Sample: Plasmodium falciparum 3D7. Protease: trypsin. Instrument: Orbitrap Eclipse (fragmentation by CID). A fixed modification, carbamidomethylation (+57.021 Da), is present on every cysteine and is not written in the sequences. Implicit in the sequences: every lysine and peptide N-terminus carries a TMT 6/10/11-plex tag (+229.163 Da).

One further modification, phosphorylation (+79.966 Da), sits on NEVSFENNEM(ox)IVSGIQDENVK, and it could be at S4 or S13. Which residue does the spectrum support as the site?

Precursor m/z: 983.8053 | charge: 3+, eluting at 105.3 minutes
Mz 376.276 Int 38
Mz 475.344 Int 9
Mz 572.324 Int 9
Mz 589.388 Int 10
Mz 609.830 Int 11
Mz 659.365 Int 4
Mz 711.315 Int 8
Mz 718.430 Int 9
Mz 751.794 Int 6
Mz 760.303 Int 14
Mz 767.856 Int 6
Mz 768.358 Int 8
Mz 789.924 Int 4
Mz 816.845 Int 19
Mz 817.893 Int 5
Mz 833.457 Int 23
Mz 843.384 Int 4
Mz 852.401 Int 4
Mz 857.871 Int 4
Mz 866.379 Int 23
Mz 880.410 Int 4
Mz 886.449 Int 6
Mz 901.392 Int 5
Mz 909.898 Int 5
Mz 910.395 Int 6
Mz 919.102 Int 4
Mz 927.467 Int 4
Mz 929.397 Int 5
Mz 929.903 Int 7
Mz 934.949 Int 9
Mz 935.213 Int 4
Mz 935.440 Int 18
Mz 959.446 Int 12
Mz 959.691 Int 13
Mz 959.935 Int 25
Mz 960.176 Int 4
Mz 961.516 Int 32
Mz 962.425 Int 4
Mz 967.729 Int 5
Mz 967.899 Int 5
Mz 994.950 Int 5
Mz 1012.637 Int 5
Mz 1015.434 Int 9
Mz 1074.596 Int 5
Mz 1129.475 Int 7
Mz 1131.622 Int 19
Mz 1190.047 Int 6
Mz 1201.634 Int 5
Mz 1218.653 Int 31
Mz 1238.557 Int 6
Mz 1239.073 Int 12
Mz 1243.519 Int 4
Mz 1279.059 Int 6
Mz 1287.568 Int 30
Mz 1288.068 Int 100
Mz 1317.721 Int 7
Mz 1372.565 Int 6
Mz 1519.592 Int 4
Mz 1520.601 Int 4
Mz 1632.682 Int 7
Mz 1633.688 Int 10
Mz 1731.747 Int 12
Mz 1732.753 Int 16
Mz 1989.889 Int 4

The modification lies on S4, hence NEVS(ph)FENNEM(ox)IVSGIQDENVK. S4, not S13, is consistent with y9^2 at 609.830, y9 at 1218.653 and b12 at 1731.747.

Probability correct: 0.99
Annotation: {"y1": 376.276, "y2": 475.344, "b3": 572.324, "y3": 589.388, "y9^2": 609.830, "y10^2": 659.365, "y4": 718.430, "y5": 833.457, "y6": 961.516, "b6": 1015.434, "y7": 1074.596, "b7": 1129.475, "y8": 1131.622, "y9-17": 1201.634, "y9": 1218.653, "y19^2": 1239.073, "b8": 1243.519, "y10": 1317.721, "b9": 1372.565, "b10": 1519.592, "b10 M+1": 1520.601, "b11": 1632.682, "b11 M+1": 1633.688, "b12": 1731.747, "b12 M+1": 1732.753}